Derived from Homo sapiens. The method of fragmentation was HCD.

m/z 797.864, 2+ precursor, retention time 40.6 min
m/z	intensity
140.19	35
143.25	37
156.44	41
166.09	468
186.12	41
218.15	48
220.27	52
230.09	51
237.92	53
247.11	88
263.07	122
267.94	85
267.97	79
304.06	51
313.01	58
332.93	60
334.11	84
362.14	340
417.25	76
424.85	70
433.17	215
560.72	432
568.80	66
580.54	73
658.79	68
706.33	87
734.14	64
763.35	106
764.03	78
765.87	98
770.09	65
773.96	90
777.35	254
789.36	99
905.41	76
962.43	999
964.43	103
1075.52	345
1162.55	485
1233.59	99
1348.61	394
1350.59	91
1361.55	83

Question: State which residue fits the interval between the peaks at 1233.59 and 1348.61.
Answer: Delta = 115.02; match: aspartate (D) (residue mass 115.03).

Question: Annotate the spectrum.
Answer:
- y(2), 218.15
- b(2), 247.11
- internal-M[+15.9949]D, 263.07
- internal-M[+15.9949]DA, 334.11
- b(3), 362.14
- y(4), 417.25
- b(4), 433.17
- y(6), 706.33
- parent-CH4SO(2+), 765.87
- y(7), 777.35
- parent-NH3(2+), 789.36
- y(8), 905.41
- y(9), 962.43
- y(10), 1075.52
- y(11), 1162.55
- y(12), 1233.59
- y(13), 1348.61

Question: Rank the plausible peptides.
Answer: VM[+15.9949]DASIGQAC[+57.0215]EAQAK - confident

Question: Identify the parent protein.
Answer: Signal recognition particle subunit SRP54 (SRP54, P61011), residues 220 to 234.

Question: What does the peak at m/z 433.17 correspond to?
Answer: The peak at m/z 433.17 is b(4): the first 4 residues (VMDA), charge 1+.

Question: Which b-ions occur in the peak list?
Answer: b2, b3 and b4.

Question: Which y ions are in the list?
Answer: y2, y4, y6, y7, y8, y9, y10, y11, y12 and y13.